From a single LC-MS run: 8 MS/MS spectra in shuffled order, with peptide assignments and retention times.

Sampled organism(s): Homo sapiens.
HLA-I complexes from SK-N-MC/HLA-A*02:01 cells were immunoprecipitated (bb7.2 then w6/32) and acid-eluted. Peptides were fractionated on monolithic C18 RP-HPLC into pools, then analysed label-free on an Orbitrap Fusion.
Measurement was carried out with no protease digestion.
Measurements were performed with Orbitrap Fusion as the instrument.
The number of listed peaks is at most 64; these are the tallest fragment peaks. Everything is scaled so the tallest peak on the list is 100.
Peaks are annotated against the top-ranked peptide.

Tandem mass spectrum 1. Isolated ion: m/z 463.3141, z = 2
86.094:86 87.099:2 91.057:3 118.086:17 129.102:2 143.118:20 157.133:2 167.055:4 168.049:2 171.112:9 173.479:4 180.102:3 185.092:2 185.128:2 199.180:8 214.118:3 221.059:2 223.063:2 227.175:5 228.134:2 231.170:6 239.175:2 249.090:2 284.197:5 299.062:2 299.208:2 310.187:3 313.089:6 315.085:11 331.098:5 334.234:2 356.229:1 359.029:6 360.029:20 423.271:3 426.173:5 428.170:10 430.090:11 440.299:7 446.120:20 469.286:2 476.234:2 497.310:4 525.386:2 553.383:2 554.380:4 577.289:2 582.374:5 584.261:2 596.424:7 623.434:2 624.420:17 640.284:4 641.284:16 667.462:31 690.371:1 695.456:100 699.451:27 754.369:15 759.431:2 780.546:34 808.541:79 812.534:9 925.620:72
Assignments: 118.086: y1+; 231.170: y2+; 699.451: y7+; 812.534: y8+; 227.175: b2+; 284.197: b3+; 440.299: b4+; 553.383: b5+; 624.420: b6+; 695.456: b7+; 808.541: b8+; 423.271: b4-NH3+; 199.180: a2+; 525.386: a5+; 596.424: a6+; 667.462: a7+; 780.546: a8+; 925.620: precursor+; 143.118: int LG-CO; 157.133: int LA-CO; 171.112: int LG; 185.128: int LA; 86.094: immonium L/I
Assignment: LLGRLAAIV 99%
tR = 79.2 min

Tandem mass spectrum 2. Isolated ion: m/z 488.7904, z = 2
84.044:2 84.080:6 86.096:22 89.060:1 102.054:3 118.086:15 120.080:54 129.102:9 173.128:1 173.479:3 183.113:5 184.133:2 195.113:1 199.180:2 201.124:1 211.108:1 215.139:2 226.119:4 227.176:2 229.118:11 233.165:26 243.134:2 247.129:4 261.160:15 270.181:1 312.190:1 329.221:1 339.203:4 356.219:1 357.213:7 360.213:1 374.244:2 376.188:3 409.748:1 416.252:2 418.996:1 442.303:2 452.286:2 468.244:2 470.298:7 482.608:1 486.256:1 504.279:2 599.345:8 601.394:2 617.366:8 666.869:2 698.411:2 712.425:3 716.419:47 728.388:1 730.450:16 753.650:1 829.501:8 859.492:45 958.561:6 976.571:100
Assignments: 118.086: y1+; 247.129: y2+; 360.213: y3+; 601.394: y5+; 716.419: y6+; 829.501: y7+; 261.160: b2+; 376.188: b3+; 504.279: b4+; 617.366: b5+; 730.450: b6+; 859.492: b7+; 229.118: y2-H2O+; 698.411: y6-H2O+; 357.213: b6-NH3++; 233.165: a2+; 976.571: precursor+; 199.180: int IL-CO; 215.139: int LE-CO; 227.176: int IL; 243.134: int LE; 356.219: int ILE; 470.298: int LDKI; 84.044: immonium E-H2O; 84.080: immonium K-NH3; 86.096: immonium L/I; 102.054: immonium E; 120.080: immonium F
Assignment: FLDKILEV 99%
tR = 84.5 min

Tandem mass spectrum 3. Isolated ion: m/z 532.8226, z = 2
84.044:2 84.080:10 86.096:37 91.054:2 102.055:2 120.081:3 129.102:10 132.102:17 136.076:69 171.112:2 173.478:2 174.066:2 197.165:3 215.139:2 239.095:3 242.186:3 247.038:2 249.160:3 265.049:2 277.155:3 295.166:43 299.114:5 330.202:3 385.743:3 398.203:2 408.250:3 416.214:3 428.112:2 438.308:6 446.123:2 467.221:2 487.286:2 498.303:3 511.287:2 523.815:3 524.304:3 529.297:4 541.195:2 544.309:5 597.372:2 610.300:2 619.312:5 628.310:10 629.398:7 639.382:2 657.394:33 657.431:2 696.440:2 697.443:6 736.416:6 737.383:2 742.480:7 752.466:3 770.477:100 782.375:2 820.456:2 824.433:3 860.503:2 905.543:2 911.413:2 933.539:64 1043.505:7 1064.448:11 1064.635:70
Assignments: 132.102: y1+; 295.166: y2+; 408.250: y3+; 242.186: b2+; 487.286: b5+; 544.309: b6+; 657.394: b7+; 770.477: b8+; 385.743: b8++; 933.539: b9+; 277.155: y2-H2O+; 639.382: b7-H2O+; 752.466: b8-H2O+; 629.398: a7+; 742.480: a8+; 905.543: a9+; 523.815: precursor-H2O++; 524.304: precursor-NH3++; 1064.635: precursor+; 171.112: int GL; 84.080: immonium K-NH3; 86.096: immonium L/I; 136.076: immonium Y
Assignment: KLSSAGLIYL 99%
tR = 76.2 min

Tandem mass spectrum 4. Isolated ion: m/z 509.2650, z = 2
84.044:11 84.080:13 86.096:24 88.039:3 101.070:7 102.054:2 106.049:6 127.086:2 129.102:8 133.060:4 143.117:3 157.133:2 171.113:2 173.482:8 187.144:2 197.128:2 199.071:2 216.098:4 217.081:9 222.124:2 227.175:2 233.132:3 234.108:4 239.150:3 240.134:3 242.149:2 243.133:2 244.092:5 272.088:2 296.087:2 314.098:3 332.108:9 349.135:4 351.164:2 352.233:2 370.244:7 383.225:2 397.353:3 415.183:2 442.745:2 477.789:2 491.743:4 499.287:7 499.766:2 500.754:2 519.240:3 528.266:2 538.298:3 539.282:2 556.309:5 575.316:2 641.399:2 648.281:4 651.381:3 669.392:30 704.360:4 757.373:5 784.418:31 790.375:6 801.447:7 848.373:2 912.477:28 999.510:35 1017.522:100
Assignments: 106.049: y1+; 234.108: y2+; 349.135: y3+; 519.240: y5+; 648.281: y6+; 370.244: b3+; 499.287: b4+; 556.309: b5+; 669.392: b6+; 784.418: b7+; 912.477: b8+; 88.039: y1-H2O+; 216.098: y2-H2O+; 217.081: y2-NH3+; 332.108: y3-NH3+; 239.150: b2-H2O+; 240.134: b2-NH3+; 352.233: b3-H2O+; 538.298: b5-H2O+; 539.282: b5-NH3+; 651.381: b6-H2O+; 641.399: a6+; 500.754: precursor-NH3++; 1017.522: precursor+; 143.117: int GL-CO; 171.113: int GL; 242.149: int QI; 243.133: int IE; 244.092: int DQ; 415.183: int EGLD; 84.044: immonium E-H2O; 84.080: immonium K-NH3; 86.096: immonium L/I; 101.070: immonium Q; 102.054: immonium E
Assignment: KQIEGLDQS 99%
tR = 28.8 min

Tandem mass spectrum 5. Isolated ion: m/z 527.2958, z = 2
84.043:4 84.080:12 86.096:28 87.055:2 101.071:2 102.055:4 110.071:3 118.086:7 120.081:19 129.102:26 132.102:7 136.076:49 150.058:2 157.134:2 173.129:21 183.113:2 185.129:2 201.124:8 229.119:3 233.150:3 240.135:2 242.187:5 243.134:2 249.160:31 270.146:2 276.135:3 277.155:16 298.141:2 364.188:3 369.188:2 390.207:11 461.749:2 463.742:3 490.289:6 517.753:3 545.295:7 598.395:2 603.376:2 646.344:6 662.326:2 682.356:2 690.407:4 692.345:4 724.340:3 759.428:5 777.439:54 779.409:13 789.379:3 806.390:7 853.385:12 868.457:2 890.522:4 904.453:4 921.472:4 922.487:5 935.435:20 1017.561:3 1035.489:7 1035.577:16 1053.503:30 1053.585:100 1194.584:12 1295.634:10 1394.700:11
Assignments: 132.102: y1+; 233.150: y2+; 490.289: y4+; 603.376: y5+; 690.407: y6+; 777.439: y7+; 890.522: y8+; 277.155: b2+; 364.188: b3+; 922.487: b8+; 461.749: b8++; 759.428: y7-H2O+; 249.160: a2+; 1053.585: precursor+; 84.080: immonium K-NH3; 86.096: immonium L/I; 102.055: immonium E; 136.076: immonium Y
Assignment: YLSSLKETL 99%
tR = 57.6 min

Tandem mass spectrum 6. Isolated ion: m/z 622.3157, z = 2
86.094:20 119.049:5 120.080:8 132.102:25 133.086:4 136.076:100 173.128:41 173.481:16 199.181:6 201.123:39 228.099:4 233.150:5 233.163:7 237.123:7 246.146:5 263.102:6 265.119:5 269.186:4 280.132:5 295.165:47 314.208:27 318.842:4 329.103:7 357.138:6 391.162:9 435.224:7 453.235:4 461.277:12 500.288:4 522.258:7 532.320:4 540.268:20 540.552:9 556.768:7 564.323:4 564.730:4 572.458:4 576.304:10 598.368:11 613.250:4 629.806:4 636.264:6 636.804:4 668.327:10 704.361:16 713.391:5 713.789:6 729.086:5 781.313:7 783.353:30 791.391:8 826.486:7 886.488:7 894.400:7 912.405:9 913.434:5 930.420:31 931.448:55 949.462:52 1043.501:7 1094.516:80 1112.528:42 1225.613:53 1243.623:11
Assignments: 132.102: y1+; 295.165: y2+; 453.235: y4+; 540.268: y5+; 668.327: y6+; 783.353: y7+; 930.420: y8+; 1043.501: y9+; 201.123: b2+; 314.208: b3+; 461.277: b4+; 576.304: b5+; 704.361: b6+; 791.391: b7+; 949.462: b9+; 1112.528: b10+; 435.224: y4-H2O+; 522.258: y5-H2O+; 912.405: y8-H2O+; 931.448: b9-H2O+; 1094.516: b10-H2O+; 173.128: a2+; 1243.623: precursor+; 237.123: int TY-CO; 263.102: int FD; 265.119: int TY; 391.162: int FDQ; 120.080: immonium F; 136.076: immonium Y
Assignment: SLIFDQSGTYL 99%
tR = 97.3 min

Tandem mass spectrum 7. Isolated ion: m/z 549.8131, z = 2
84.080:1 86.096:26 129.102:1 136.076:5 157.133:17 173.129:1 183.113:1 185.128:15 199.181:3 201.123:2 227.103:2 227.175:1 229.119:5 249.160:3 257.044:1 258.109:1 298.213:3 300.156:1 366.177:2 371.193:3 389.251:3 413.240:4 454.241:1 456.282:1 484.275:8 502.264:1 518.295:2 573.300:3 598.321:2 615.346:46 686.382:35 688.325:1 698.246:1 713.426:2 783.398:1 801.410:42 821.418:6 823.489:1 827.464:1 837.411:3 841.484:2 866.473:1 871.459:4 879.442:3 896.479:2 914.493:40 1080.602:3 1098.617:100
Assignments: 389.251: y3+; 518.295: y4+; 615.346: y5+; 686.382: y6+; 801.410: y7+; 914.493: y8+; 185.128: b2+; 298.213: b3+; 413.240: b4+; 484.275: b5+; 866.473: b8+; 598.321: y5-NH3+; 783.398: y7-H2O+; 896.479: y8-H2O+; 157.133: a2+; 456.282: a5+; 1098.617: precursor+; 199.181: int LL-CO; 201.123: int LD-CO; 227.103: int PE; 227.175: int LL; 229.119: int LD; 300.156: int LDA; 454.241: int APER; 86.096: immonium L/I
Assignment: ALLDAPERTL 99%
tR = 61.5 min

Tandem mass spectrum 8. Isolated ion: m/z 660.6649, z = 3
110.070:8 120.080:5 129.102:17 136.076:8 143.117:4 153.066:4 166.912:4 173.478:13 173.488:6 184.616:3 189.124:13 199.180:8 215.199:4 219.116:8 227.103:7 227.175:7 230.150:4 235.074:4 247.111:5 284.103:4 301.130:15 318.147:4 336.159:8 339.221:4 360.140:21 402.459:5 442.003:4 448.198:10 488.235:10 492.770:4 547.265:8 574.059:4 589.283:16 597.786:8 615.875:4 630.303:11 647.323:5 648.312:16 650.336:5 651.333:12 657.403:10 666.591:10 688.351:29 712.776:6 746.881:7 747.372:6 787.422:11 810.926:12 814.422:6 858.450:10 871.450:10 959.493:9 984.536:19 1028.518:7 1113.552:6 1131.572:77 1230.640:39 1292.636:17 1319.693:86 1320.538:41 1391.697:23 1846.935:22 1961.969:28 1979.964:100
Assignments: 360.140: y3+; 488.235: y4+; 589.283: y5+; 688.351: y6+; 787.422: y7+; 301.130: b2+; 448.198: b3+; 547.265: b4+; 648.312: b5+; 858.450: b7+; 959.493: b8+; 1292.636: b11+; 1391.697: b12+; 746.881: b13++; 810.926: b14++; 1846.935: b16+; 630.303: b5-H2O+; 1028.518: b9-H2O+; 110.070: immonium H; 120.080: immonium F; 136.076: immonium Y
Assignment: YHFVTPLTSM[Oxidation]VVTKPED 99%
tR = 65.5 min